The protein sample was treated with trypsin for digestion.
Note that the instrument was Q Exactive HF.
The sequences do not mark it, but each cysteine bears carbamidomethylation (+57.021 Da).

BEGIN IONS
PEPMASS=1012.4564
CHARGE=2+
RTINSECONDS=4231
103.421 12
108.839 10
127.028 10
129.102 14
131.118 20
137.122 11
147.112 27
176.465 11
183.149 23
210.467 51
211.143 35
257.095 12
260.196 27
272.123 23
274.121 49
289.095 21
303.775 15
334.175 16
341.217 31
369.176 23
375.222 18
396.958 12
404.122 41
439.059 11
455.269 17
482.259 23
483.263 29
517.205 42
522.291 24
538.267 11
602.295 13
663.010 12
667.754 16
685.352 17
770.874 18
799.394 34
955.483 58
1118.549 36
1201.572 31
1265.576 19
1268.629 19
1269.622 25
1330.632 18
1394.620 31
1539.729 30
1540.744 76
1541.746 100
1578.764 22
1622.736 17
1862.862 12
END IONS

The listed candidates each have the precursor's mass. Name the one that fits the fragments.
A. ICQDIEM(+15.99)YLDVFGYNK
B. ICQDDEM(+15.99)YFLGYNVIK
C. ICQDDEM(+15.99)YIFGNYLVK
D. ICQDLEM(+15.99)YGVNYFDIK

Candidate D, ICQDLEM(+15.99)YGVNYFDIK. Counting the matched b and y ions gives 8 for A, 5 for B, 4 for C and 13 for D.

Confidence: almost certain, 99%
Fragment matches: 147.112 [y1] | 260.196 [y2] | 375.222 [y3] | 522.291 [y4] | 685.352 [y5] | 799.394 [y6] | 955.483 [y8] | 1118.549 [y9] | 1265.576 [y10] | 1394.620 [y11] | 1622.736 [y13] | 274.121 [b2] | 517.205 [b4] | 129.102 [y1-H2O] | 1330.632 [y11-CH4SO] | 404.122 [internal CQD]